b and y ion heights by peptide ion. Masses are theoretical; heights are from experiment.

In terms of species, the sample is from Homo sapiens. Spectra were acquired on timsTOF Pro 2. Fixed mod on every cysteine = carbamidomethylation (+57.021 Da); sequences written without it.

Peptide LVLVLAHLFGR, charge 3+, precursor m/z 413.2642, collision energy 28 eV
315.180 43 y5 2+
379.209 44 y3
407.240 43 y7 2+
425.312 29 b4
456.774 59 y8 2+
492.293 100 y4
513.316 30 y9 2+
629.352 65 y5
700.389 16 y6
813.473 23 y7
912.541 19 y8

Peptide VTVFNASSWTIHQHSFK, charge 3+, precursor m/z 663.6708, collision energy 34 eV
447.260 95 b4
518.272 60 y4
635.820 100 y10 2+
646.331 69 y5
679.336 66 y11 2+
714.855 77 y12 2+
771.876 90 y13 2+
783.390 72 y6
845.410 64 y14 2+
894.944 73 y15 2+
896.474 78 y7
945.468 74 y16 2+
997.521 30 y8
1542.745 25 y13

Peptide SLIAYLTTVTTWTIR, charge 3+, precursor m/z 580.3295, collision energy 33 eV
389.251 82 y3
575.330 100 y4
661.392 50 b6
676.378 64 y5
777.425 60 y6
876.494 84 y7
977.541 52 y8
1078.589 34 y9
1191.673 61 y10

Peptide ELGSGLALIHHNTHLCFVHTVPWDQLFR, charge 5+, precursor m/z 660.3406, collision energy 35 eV
243.134 20 b2
322.187 5 y2
387.187 16 b4
435.271 7 y3
481.248 41 y7 2+
557.293 6 b6
563.330 19 y4
649.836 20 y10 2+
678.357 24 y5
699.370 13 y11 2+
797.428 13 b15 2+
852.919 11 y13 2+
854.498 10 b9
864.436 17 y6
877.444 11 b16 2+
909.461 17 y14 2+
950.978 7 b17 2+
961.489 100 y7
977.991 14 y15 2+
991.557 6 b10
1028.515 22 y16 2+
1060.557 8 y8
1069.042 10 b19 2+
1085.536 6 y17 2+
1154.066 10 y18 2+
1161.605 14 y9
1222.595 9 y19 2+
1298.664 4 y10
1528.277 1 y26 2+